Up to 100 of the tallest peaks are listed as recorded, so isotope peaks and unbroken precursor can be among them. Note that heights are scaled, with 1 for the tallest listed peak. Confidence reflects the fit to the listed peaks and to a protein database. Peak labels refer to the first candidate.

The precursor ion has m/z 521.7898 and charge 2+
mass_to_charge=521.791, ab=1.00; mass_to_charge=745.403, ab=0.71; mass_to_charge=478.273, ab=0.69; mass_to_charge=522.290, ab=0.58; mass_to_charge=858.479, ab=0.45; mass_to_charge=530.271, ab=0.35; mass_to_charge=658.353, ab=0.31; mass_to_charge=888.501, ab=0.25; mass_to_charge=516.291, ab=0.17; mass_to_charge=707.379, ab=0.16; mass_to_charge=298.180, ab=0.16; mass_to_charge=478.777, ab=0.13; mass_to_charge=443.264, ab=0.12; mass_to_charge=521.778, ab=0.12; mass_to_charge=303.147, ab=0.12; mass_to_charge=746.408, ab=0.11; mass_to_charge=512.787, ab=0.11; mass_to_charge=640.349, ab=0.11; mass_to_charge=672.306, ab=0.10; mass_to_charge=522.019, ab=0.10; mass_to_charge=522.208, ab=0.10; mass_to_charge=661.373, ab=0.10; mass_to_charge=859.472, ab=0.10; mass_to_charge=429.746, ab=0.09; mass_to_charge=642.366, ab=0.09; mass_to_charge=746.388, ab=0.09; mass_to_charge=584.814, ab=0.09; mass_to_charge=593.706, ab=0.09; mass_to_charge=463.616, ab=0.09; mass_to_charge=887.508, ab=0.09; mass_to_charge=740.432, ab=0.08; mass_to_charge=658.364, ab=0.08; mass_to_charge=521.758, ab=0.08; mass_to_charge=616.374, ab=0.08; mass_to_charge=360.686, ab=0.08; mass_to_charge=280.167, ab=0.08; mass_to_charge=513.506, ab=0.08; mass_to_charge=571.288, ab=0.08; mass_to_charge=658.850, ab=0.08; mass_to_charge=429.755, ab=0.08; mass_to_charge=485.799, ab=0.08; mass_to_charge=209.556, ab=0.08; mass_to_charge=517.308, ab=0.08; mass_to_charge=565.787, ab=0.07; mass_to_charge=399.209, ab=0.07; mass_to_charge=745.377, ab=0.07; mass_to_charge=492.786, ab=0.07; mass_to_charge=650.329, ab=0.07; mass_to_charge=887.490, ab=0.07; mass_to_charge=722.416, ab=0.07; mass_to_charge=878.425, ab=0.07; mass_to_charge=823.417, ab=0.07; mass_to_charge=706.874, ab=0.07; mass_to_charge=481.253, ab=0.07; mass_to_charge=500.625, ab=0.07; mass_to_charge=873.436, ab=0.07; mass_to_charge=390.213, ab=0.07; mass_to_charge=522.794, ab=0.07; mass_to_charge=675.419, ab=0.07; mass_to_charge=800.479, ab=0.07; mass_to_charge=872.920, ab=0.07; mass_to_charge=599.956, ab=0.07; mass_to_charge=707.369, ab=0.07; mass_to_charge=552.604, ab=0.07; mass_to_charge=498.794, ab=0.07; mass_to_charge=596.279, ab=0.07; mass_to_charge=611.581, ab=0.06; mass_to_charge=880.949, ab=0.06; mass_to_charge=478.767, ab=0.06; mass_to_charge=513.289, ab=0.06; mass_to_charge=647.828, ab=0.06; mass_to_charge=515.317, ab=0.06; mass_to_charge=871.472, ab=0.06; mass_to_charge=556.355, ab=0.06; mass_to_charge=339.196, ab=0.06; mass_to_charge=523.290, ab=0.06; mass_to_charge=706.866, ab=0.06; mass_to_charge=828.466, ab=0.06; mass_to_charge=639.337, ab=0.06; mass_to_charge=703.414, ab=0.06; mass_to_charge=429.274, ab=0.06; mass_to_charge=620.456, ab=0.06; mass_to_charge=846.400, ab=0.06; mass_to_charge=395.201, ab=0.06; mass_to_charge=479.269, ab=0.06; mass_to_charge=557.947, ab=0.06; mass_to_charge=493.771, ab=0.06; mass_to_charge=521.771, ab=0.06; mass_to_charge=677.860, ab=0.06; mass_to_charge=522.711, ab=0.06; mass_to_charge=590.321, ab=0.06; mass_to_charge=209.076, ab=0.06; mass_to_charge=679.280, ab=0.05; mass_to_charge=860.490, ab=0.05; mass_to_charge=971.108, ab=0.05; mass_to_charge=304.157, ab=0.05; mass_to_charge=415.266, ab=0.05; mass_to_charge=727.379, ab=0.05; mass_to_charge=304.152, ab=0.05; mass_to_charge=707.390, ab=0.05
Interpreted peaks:
280.167  b3-H2O
298.180  b3
303.147  y2
304.152  y2 13C
429.746  y7^2+
443.264  internal LSKN
478.273  y8^2+
478.777  y8^2+ 13C
512.787  prec-H2O^2+
513.289  prec-H2O^2+ 13C
521.791  prec^2+
522.290  prec^2+ 13C
522.794  prec^2+ 13C2
530.271  y4
658.364  y5
722.416  b7-H2O
727.379  y6-H2O
740.432  b7
745.403  y6
746.408  y6 13C
858.479  y7
887.490  b8
Rank 1: SPLSKNLFH
ID confidence: 99%
PTMs: none | Formula: C48H75N13O13 | Monoisotopic mass: 1041.5607 Da | Precursor mass error: +4.1 ppm | Cleavages seen: 7 of 8 | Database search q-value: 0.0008 | Protein match: Carboxylesterase 1F (Ces1f, Q91WU0) | Protein's organism: Mus musculus | Precursor neutral mass: 1041.565 Da | Stretches of unproven order: N6-L7

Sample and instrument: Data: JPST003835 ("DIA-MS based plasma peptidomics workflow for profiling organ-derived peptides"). Sample from Mus musculus. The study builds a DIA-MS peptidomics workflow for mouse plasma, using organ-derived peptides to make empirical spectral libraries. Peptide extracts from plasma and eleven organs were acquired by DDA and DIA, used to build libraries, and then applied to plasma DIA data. Conditions of this sample: material: liver; extract: endogenous peptide extract. Note that the peptides were measured with no protease digestion. Analysis was carried out on timsTOF HT.